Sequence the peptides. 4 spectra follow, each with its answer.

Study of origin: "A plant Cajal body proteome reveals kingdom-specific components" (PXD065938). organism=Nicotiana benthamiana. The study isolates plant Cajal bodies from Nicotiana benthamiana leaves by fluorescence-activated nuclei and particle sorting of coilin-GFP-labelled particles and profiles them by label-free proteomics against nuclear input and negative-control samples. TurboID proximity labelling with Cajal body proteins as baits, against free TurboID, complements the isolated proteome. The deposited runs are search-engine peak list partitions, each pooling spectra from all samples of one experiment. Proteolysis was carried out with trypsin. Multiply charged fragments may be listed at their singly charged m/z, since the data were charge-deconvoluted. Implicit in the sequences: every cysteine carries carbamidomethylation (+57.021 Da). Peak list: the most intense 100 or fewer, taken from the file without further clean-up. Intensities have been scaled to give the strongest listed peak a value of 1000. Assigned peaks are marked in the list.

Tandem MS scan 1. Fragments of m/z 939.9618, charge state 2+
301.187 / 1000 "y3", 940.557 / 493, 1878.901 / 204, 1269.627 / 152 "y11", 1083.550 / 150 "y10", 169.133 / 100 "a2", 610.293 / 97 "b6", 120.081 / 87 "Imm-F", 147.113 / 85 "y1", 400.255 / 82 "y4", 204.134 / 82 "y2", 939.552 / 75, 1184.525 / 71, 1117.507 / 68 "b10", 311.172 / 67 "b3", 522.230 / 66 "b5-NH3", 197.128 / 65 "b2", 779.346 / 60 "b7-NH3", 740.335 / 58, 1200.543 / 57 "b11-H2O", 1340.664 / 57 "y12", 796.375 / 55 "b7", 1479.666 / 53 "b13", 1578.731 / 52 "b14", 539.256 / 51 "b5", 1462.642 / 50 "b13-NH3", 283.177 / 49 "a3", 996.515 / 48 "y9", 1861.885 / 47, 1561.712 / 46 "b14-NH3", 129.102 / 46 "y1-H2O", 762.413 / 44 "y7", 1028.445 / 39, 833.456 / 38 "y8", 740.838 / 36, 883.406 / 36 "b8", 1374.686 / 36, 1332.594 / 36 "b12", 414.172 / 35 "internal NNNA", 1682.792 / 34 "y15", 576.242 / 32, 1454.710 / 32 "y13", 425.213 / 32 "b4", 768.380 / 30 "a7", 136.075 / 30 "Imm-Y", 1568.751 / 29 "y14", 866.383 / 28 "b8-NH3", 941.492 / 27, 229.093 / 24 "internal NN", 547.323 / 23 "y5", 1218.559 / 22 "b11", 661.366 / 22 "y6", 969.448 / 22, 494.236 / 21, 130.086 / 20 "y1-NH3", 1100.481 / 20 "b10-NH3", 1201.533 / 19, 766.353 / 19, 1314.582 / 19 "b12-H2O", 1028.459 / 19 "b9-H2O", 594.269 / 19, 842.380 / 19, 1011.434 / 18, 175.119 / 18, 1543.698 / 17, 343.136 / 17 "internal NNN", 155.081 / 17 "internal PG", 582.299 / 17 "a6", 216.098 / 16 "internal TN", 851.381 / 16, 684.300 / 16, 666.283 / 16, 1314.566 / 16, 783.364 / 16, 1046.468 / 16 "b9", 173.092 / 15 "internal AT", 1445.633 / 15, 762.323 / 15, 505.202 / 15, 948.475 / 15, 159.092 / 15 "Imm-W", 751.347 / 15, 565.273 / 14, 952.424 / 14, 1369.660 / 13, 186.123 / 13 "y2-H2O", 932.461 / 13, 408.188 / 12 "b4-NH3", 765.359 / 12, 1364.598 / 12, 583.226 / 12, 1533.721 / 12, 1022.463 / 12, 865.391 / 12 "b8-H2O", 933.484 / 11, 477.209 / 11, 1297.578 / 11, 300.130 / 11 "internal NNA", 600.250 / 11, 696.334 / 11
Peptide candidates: {"PVNNNAWSYATNFVPGK": "confident"}
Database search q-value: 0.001

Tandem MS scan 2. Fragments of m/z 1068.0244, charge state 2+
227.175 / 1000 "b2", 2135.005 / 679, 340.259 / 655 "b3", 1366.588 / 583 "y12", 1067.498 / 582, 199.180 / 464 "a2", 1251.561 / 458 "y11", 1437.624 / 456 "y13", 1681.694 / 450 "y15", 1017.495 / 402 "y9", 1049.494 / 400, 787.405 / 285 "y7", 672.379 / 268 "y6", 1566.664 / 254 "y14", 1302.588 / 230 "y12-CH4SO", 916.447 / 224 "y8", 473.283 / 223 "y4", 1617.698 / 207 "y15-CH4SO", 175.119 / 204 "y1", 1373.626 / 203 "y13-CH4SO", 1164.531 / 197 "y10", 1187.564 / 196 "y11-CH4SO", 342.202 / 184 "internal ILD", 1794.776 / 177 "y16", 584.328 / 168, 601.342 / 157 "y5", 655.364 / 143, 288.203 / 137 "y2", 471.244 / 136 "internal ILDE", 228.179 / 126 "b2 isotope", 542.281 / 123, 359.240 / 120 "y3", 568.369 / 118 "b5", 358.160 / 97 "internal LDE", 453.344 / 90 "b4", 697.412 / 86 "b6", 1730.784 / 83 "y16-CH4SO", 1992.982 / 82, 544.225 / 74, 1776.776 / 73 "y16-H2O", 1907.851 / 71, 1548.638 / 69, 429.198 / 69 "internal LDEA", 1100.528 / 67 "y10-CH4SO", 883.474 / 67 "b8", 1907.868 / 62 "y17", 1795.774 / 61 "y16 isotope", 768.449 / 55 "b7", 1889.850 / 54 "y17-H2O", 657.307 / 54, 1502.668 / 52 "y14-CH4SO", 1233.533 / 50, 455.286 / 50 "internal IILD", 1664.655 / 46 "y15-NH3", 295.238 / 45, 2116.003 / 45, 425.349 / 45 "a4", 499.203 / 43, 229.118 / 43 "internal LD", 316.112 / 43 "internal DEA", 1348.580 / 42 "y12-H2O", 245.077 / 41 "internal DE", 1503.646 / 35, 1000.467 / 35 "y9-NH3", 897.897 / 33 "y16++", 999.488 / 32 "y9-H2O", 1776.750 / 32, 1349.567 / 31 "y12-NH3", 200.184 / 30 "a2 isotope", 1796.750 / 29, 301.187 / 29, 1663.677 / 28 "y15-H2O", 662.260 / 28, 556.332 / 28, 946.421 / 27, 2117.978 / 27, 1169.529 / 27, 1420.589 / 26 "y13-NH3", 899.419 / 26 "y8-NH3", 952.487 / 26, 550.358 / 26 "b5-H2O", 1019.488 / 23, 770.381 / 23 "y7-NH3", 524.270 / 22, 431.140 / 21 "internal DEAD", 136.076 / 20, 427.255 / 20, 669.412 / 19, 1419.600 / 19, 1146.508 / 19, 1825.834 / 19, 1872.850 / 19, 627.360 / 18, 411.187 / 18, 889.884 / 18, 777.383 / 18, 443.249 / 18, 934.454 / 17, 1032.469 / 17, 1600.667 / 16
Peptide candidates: {"IIILDEADSM(ox)TEDAQNALR as its M+1 isotope": "confident"}
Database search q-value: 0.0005

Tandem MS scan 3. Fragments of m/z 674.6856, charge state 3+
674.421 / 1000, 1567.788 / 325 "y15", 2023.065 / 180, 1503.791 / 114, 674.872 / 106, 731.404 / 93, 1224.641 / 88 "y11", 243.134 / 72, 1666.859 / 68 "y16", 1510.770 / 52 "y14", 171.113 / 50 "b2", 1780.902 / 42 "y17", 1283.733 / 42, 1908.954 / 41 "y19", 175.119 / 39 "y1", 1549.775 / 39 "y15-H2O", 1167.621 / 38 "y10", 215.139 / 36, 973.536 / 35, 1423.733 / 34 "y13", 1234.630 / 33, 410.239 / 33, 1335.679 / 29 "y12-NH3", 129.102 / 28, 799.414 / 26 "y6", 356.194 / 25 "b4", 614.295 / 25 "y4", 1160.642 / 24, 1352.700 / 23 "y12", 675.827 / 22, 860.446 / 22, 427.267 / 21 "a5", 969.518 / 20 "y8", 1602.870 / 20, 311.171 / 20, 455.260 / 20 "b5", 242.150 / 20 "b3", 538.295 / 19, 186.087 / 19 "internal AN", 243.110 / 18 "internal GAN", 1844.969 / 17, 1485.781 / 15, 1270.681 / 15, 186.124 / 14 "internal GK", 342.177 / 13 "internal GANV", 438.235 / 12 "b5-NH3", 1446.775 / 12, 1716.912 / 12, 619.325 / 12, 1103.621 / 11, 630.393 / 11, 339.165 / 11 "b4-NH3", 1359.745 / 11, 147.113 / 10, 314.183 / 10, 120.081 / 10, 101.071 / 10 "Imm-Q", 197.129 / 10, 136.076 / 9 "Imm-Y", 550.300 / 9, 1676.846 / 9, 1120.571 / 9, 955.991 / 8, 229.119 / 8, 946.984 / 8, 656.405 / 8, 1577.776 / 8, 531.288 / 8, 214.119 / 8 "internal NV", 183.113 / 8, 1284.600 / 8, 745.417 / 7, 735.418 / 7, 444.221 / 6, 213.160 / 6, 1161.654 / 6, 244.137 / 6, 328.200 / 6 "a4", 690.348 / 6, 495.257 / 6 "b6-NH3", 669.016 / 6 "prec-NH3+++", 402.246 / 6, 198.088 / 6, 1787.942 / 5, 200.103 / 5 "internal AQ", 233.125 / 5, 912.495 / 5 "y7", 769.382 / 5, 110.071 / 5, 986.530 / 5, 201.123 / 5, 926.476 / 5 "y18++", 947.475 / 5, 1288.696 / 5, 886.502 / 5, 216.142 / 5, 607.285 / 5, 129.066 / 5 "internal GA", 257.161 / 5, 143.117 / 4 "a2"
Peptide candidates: {"LGANVGSAQGPTGLGKYLM(diox)R": "fairly confident"}
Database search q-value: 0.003

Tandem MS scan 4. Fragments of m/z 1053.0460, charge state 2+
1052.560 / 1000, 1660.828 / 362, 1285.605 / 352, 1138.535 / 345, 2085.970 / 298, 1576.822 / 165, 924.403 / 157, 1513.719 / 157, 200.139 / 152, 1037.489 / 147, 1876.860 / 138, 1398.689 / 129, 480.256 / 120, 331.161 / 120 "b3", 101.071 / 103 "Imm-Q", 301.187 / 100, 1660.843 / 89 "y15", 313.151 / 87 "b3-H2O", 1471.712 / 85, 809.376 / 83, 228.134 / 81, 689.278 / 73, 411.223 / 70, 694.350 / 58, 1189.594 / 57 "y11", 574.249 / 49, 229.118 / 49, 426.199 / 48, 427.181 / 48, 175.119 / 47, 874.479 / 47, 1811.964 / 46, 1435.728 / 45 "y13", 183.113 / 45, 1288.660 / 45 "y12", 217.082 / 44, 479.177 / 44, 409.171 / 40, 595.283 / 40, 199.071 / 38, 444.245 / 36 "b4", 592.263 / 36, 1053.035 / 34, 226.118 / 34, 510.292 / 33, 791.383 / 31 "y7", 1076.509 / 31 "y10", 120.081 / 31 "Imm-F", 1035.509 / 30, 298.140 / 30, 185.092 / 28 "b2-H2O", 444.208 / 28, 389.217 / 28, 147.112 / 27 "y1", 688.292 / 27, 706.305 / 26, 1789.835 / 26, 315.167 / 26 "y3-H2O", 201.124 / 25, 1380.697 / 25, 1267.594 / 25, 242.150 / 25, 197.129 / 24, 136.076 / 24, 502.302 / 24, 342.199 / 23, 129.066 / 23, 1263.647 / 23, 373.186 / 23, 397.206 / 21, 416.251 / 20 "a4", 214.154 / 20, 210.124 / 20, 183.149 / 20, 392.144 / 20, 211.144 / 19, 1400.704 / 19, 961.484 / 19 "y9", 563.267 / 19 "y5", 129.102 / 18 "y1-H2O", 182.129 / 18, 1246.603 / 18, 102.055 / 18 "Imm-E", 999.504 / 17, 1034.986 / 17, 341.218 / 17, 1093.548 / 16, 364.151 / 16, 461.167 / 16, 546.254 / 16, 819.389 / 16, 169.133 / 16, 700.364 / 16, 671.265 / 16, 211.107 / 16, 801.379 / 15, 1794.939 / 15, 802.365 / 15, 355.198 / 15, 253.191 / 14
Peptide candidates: {"TTQIPQFVLDAVEVETADK as its M+1 isotope": "fairly confident"}
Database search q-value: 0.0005